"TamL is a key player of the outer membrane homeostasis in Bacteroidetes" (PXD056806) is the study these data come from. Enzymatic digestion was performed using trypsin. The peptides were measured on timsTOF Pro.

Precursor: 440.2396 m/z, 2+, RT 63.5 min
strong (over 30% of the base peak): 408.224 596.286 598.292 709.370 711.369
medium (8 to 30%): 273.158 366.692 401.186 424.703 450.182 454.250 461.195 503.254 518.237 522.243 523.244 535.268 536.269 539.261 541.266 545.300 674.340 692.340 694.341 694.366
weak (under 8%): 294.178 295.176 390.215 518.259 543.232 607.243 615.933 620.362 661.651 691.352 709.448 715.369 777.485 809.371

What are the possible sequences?
GILGMNFK (secure, 99%)

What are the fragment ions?
y2 at 294.178 | y3 at 408.224 | y4 at 539.261 | y5 at 596.286 | y6 at 709.370 | y3-18 at 390.215 | y4-17 at 522.243 | y6-17 at 692.340 | b5-18 at 454.250 | internal-GMNF at 450.182

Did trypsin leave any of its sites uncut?
No missed sites.

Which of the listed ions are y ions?
y2, y3, y4, y5 and y6.

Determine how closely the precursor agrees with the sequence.
Against the calculated m/z of 440.2415, the error is -4.3 ppm.